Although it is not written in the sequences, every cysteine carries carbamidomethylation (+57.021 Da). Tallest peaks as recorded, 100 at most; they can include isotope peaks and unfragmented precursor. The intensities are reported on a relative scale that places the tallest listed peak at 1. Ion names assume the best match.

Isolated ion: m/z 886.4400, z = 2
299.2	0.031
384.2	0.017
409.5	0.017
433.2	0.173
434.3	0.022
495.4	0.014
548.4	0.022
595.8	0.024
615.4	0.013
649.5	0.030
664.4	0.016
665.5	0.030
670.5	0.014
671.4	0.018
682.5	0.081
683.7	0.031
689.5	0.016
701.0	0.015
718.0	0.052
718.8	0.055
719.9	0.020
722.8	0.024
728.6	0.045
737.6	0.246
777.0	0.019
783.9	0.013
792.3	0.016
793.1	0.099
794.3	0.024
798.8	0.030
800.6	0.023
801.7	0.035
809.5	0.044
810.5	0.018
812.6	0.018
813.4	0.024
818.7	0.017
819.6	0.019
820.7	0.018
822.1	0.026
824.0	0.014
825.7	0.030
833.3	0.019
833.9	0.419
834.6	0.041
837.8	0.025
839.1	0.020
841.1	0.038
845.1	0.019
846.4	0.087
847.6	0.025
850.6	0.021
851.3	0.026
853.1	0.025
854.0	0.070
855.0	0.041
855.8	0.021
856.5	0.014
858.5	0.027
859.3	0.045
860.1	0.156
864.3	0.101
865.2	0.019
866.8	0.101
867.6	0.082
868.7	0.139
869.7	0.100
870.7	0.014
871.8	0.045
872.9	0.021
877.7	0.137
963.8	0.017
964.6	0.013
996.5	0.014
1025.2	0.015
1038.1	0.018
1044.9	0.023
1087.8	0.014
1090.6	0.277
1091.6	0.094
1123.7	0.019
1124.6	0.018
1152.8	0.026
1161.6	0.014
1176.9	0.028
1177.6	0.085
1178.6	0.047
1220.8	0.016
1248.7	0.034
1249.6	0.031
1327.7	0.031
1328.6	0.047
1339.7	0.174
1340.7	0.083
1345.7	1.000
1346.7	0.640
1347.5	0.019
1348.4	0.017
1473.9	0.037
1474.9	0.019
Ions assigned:
- y4, 433.2
- y5, 548.4
- y7, 809.5
- y10, 1090.6
- y11, 1177.6
- y12, 1248.7
- y13, 1345.7
- y14, 1473.9
- y14^2, 737.6
- b3, 299.2
- b7, 682.5
- b13, 1339.7
- y13-H2O, 1327.7
- y13-NH3, 1328.6
- b7-NH3, 665.5
- p-H2O^2, 877.7
- y4 iso1, 434.3
- y7 iso1, 810.5
- y10 iso1, 1091.6
- y11 iso1, 1178.6
- y12 iso1, 1249.6
- b13 iso1, 1340.7
- y13 iso1, 1346.7
- y14 iso1, 1474.9
Putative IDs:
1) GLQKPASPLACTDGNSR - very high, 99%
Monoisotopic mass: 1770.8683 Da
Explained intensity: 54%
Protein: Inactive tyrosine-protein kinase PRAG1 (Prag1, Q571I4)
Protein's organism: Mus musculus

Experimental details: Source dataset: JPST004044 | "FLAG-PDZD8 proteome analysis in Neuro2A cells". The analysed material came from Mus musculus. Cleavage enzyme: trypsin. Instrument of acquisition: LTQ Orbitrap. The fragment scans are low resolution (about ±0.5 m/z).